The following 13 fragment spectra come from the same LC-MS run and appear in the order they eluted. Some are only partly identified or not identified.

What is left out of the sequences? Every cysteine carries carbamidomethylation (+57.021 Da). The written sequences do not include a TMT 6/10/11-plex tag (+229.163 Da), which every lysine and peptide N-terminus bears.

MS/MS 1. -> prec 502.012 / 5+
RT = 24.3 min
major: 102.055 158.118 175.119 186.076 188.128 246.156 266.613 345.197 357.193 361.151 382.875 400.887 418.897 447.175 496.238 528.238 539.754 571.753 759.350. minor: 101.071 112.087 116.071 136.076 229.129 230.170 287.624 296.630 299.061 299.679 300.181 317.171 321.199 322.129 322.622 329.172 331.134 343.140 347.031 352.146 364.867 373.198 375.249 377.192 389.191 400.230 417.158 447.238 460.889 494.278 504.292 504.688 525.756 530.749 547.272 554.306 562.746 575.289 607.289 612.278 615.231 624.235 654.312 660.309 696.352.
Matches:
1. M(ox)REDYDSVEQDGDEPGPQR and a calcium ion in place of two protons (+37.947 Da), position not fixed by the fragments	good
Ion assignments: 101.071 Q immonium | 102.055 E immonium | 112.087 R-17 immonium | 136.076 Y immonium | 175.119 y1 | 229.129 y4^2+ | 230.170 cleaved tag | 352.146 y6-18^2+ | 361.151 y6^2+ | 389.191 b4^2+ | 400.230 y3 | 447.175 y8^2+ | 504.688 y9^2+ | 528.238 b6^2+ | 554.306 y5 | 562.746 b7-18^2+ | 571.753 b7^2+ | 612.278 b8-18^2+ | 624.235 y11-18^2+

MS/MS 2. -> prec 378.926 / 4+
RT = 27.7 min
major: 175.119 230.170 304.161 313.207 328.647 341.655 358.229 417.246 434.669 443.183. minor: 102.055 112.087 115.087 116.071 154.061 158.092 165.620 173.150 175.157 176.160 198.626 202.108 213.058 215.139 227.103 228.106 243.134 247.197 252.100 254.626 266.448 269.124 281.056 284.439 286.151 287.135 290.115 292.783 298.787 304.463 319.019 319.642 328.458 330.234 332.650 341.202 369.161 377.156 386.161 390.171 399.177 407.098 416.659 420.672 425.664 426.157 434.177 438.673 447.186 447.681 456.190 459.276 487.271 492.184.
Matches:
1. QEGGDNDLIER with a calcium ion in place of two protons (+37.947 Da); the site is not settled	good
Ion assignments: 102.055 E immonium | 112.087 R-17 immonium | 158.092 y1-17 | 175.119 y1 | 230.170 cleaved tag | 286.151 y2-18 | 287.135 y2-17 | 304.161 y2 | 330.234 a1 | 358.229 b1 | 390.171 y6-18^2+ | 399.177 y6^2+ | 417.246 y3 | 447.681 y7-18^2+ | 459.276 a2 | 487.271 b2

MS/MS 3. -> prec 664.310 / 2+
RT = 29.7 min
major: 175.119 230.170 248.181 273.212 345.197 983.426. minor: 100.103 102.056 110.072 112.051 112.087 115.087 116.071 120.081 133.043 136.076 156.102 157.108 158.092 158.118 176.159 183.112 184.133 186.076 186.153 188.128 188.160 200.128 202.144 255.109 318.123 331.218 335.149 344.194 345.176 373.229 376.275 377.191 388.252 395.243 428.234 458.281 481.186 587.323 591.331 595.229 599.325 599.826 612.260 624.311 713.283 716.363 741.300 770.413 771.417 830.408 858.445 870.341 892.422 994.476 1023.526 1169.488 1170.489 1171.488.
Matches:
1. N(deam)LEENYCR	firm
Ion assignments: 102.056 E immonium | 112.087 R-17 immonium | 133.043 C(cam) immonium | 136.076 Y immonium | 157.108 y1-18 | 158.092 y1-17 | 175.119 y1 | 230.170 cleaved tag | 318.123 y2-17 | 335.149 y2 | 345.197 b1 | 458.281 b2 | 481.186 y3-17 | 587.323 b3 | 595.229 y4-17 | 612.260 y4 | 716.363 b4 | 741.300 y5 | 830.408 b5 | 870.341 y6 | 983.426 y7

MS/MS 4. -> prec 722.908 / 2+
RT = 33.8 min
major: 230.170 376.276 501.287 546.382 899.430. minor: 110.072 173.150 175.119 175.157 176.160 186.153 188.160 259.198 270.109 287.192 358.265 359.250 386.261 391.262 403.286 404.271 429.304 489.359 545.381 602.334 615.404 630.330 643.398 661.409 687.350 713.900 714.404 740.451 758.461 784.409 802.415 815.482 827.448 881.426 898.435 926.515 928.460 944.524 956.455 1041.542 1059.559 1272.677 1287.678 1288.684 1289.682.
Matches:
1. GVDEGPN(deam)GLK	firm
Ion assignments: 230.170 cleaved tag | 259.198 a1 | 270.109 int GPN(deam) | 287.192 b1 | 358.265 a2 | 359.250 y1-17 | 376.276 y1 | 386.261 b2 | 489.359 y2 | 501.287 b3 | 546.382 y3 | 602.334 a4 | 630.330 b4 | 643.398 y4-18 | 661.409 y4 | 687.350 b5 | 713.900 precursor-18^2+ | 714.404 precursor-18^2+ M+1 | 758.461 y5 | 784.409 b6 | 815.482 y6 | 881.426 b7-18 | 899.430 b7 | 926.515 y7-18 | 928.460 a8 | 944.524 y7 | 956.455 b8 | 1041.542 y8-18 | 1059.559 y8

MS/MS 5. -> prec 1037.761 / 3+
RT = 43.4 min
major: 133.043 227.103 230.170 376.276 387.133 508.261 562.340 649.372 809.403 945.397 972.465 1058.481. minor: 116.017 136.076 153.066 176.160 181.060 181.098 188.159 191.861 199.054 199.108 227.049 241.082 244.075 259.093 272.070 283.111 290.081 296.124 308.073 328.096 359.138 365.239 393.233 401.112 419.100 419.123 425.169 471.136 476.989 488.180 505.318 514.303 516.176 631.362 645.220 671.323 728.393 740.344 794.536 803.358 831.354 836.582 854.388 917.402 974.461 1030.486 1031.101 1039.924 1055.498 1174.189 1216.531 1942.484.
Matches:
1. YDYCNIPECEEECM(ox)YCSGEK selected as M+1	good
2. YDYCNIP(ox)ECEEECMYCSGEK selected as M+1	speculative
Ion assignments, assuming the first: 133.043 C(cam) immonium | 136.076 Y immonium | 199.108 int PE-28 | 227.103 int PE | 230.170 cleaved tag | 241.082 int EE-18 | 259.093 int EE | 272.070 int EC-18 | 290.081 int EC | 308.073 int CM(ox) | 365.239 a1 | 376.276 y1 | 387.133 int PEC | 393.233 b1 | 401.112 int ECE-18 | 419.123 int ECE | 471.136 int CM(ox)Y | 505.318 y2 | 508.261 b2 | 516.176 int PECE | 562.340 y3 | 631.362 y4-18 | 645.220 int PECEE | 649.372 y4 | 671.323 b3 | 803.358 a4 | 809.403 y5 | 831.354 b4 | 917.402 a5 | 945.397 b5 | 972.465 y6 | 1030.486 a6 | 1055.498 y7-64 | 1058.481 b6

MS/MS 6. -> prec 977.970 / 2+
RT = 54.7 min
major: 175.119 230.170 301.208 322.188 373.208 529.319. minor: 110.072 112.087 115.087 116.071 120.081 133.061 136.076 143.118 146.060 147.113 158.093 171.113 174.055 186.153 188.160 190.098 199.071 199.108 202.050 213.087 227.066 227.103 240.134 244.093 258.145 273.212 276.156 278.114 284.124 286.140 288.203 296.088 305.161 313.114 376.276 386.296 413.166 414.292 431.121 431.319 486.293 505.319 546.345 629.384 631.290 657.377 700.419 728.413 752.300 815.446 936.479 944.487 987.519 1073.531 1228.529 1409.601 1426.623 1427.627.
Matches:
1. ALDQASEEIW(diox)NDFR	good
Ion assignments: 112.087 R-17 immonium | 120.081 F immonium | 158.093 y1-17 | 175.119 y1 | 230.170 cleaved tag | 244.093 int DQ | 273.212 a1 | 301.208 b1 | 305.161 y2-17 | 322.188 y2 | 386.296 a2 | 414.292 b2 | 529.319 b3 | 629.384 a4 | 657.377 b4 | 700.419 a5 | 728.413 b5 | 752.300 y5-17 | 815.446 b6 | 944.487 b7 | 1073.531 b8 | 1409.601 y11-17 | 1426.623 y11 | 1427.627 y11 M+1

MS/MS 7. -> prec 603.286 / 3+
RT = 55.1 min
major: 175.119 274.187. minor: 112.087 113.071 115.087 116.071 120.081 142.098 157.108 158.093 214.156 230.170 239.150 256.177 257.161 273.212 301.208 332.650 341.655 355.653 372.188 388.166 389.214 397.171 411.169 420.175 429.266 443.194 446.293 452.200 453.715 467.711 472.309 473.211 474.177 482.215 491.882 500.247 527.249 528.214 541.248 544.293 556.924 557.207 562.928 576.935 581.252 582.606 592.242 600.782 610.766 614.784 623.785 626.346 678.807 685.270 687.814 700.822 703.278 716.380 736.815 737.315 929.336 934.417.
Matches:
1. AQDTAELFFEDVR, carrying a potassium ion in place of a proton (+37.956 Da) at an undetermined site	good
Ion assignments: 112.087 R-17 immonium | 120.081 F immonium | 157.108 y1-18 | 158.093 y1-17 | 175.119 y1 | 230.170 cleaved tag | 256.177 y2-18 | 257.161 y2-17 | 273.212 a1 | 274.187 y2 | 301.208 b1 | 372.188 y3-17 | 389.214 y3 | 429.266 b2 | 473.211 y7-18^2+ | 482.215 y7^2+ | 544.293 b3 | 623.785 y10-18^2+ | 685.270 y5-18 | 703.278 y5 | 716.380 b5

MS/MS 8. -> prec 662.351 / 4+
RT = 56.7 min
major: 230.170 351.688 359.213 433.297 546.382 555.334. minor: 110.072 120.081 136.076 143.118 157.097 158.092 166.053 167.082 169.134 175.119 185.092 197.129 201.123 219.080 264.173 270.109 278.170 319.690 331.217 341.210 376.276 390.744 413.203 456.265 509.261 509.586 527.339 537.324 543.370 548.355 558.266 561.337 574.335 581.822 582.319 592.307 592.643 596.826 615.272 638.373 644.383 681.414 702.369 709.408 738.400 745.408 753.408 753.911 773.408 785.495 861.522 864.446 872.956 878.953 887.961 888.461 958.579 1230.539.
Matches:
1. EPVM(ox)AVPGDLAEPVPSLDLGK + a calcium ion in place of two protons (+37.947 Da) (site open)	good
Ion assignments: 157.097 int PS-28 | 167.082 int PS-18 | 169.134 int PV-28 | 185.092 int PS | 197.129 int PV | 201.123 int SL | 219.080 int M(ox)A | 230.170 cleaved tag | 270.109 int PGD | 331.217 a1 | 359.213 b1 | 376.276 y1 | 413.203 int PSLD | 433.297 y2 | 456.265 b2 | 527.339 a3 | 537.324 b3-18 | 546.382 y3 | 555.334 b3 | 638.373 b4-64 | 644.383 y4-17 | 702.369 b4 | 709.408 b5-64 | 745.408 a5 | 753.408 y12^2+ | 753.911 y12^2+ M+1 | 773.408 b5 | 861.522 y6 | 878.953 y15-18^2+ | 887.961 y15^2+ | 888.461 y15^2+ M+1 | 958.579 y7

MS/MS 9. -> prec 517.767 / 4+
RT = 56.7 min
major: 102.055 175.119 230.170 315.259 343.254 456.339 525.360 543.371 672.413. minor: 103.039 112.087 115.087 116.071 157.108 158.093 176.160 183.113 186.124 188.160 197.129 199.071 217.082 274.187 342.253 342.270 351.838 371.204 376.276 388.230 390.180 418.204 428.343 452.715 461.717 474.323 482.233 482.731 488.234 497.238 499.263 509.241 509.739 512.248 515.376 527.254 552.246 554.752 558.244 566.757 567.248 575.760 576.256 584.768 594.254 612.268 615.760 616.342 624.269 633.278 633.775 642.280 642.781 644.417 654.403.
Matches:
1. LLSELDDASLQVENVR and a calcium ion in place of two protons (+37.947 Da), position not fixed by the fragments	good
Ion assignments: 102.055 E immonium | 112.087 R-17 immonium | 157.108 y1-18 | 158.093 y1-17 | 175.119 y1 | 199.071 int SE-18 | 217.082 int SE | 230.170 cleaved tag | 274.187 y2 | 315.259 a1 | 343.254 b1 | 371.204 y3-17 | 388.230 y3 | 428.343 a2 | 456.339 b2 | 482.731 y8-18^2+ | 515.376 a3 | 525.360 b3-18 | 527.254 y9^2+ | 543.371 b3 | 575.760 y10-18^2+ | 576.256 y10-17^2+ | 584.768 y10^2+ | 633.278 y11-18^2+ | 642.280 y11^2+ | 642.781 y11^2+ M+1 | 644.417 a4 | 654.403 b4-18 | 672.413 b4

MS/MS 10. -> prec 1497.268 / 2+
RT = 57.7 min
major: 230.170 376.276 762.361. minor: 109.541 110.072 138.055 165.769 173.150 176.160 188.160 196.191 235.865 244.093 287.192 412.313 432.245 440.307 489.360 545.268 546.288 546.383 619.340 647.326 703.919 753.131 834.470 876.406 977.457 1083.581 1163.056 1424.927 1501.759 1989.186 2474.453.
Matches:
1. W(ox)NTDNTLGTEIAIEDQICQGLK	tentative
Ion assignments: 230.170 cleaved tag | 244.093 int DQ | 376.276 y1 | 432.245 b1 | 489.360 y2 | 546.288 b2 | 546.383 y3 | 619.340 a3 | 762.361 b4 | 834.470 y5 | 876.406 b5 | 977.457 b6

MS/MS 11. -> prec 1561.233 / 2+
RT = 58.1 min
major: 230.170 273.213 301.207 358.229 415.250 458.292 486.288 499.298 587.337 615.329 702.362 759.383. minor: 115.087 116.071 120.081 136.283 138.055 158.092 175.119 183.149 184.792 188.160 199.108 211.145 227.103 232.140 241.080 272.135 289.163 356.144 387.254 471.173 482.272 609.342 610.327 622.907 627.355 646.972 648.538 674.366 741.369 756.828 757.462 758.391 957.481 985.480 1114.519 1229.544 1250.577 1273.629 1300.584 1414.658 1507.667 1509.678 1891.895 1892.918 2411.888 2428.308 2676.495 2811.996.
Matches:
1. AGGAESGPEEDALSLGAEACNFMQPLGGR selected as M+1	firm
Ion assignments: 120.081 F immonium | 158.092 y1-17 | 175.119 y1 | 183.149 int PL-28 | 199.108 int PE-28 | 211.145 int PL | 227.103 int PE | 230.170 cleaved tag | 232.140 y2 | 272.135 y3-17 | 273.213 a1 | 289.163 y3 | 301.207 b1 | 356.144 int PEE | 358.229 b2 | 387.254 a3 | 415.250 b3 | 458.292 a4 | 471.173 int PEED | 482.272 y5-17 | 486.288 b4 | 499.298 y5 | 587.337 a5 | 610.327 y6-17 | 615.329 b5 | 627.355 y6 | 674.366 a6 | 702.362 b6 | 741.369 b7-18 | 758.391 y7 | 759.383 b7 | 957.481 a9 | 985.480 b9 | 1114.519 b10 | 1229.544 b11 | 1250.577 y11 | 1300.584 b12 | 1507.667 y14

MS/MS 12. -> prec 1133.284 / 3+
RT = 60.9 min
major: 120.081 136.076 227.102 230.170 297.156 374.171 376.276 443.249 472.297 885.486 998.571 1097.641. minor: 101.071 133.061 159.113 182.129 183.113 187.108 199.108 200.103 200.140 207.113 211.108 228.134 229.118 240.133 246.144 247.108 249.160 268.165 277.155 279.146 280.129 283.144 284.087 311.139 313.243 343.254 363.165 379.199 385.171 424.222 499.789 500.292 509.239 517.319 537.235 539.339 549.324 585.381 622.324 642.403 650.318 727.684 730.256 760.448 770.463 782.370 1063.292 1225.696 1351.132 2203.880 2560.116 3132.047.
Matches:
1. LEIGQDLVQVSVAQYADTVKPEFYLN	good
Ion assignments: 101.071 Q immonium | 120.081 F immonium | 133.061 y1 | 136.076 Y immonium | 228.134 y2-18 | 229.118 y2-17 | 230.170 cleaved tag | 246.144 y2 | 343.254 b1 | 363.165 int AQY | 374.171 int PEF | 424.222 int FYL | 472.297 b2 | 537.235 int PEFY | 585.381 b3 | 642.403 b4 | 650.318 int PEFYL | 770.463 b5 | 782.370 y6 | 885.486 b6 | 998.571 b7 | 1097.641 b8 | 1225.696 b9

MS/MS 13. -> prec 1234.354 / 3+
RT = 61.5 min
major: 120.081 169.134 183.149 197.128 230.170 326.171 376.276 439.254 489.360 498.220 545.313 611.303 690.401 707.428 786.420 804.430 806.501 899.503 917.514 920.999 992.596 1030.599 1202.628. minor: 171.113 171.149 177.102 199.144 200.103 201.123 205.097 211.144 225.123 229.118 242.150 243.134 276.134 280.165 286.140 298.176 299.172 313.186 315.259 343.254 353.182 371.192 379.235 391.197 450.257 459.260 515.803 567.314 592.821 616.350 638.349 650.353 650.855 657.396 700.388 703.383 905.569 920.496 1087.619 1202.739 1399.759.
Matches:
1. LSDASTLIGDPVELQAVVEGFQPISVVW(diox)LK	good
Ion assignments: 120.081 F immonium | 169.134 int PV-28 | 171.113 int IG | 171.149 int VV-28 | 177.102 int GF-28 | 183.149 int PI-28 | 197.128 int PV | 199.144 int VV | 200.103 int QA | 201.123 int IS | 205.097 int GF | 211.144 int PI | 225.123 int EL-18 | 229.118 int VE | 230.170 cleaved tag | 242.150 int LQ | 243.134 int EL | 276.134 int FQ | 280.165 int PIS-18 | 286.140 int IGD | 298.176 int PIS | 299.172 int QAV | 313.186 int LQA | 315.259 a1 | 326.171 int PVE | 343.254 b1 | 353.182 int ELQ-18 | 371.192 int ELQ | 376.276 y1 | 439.254 int PVEL | 489.360 y2 | 545.313 b3 | 567.314 int PVELQ | 616.350 b4 | 638.349 int PVELQA | 690.401 y3-17 | 703.383 b5 | 707.428 y3 | 786.420 b6-18 | 804.430 b6 | 806.501 y4 | 899.503 b7-18 | 905.569 y5 | 917.514 b7 | 992.596 y6 | 1030.599 b8 | 1087.619 b9 | 1202.739 y8

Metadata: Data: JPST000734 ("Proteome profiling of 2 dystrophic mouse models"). Source organism: Mus musculus. The digest was prepared with trypsin. Note that the data were acquired on Q Exactive with HCD fragmentation.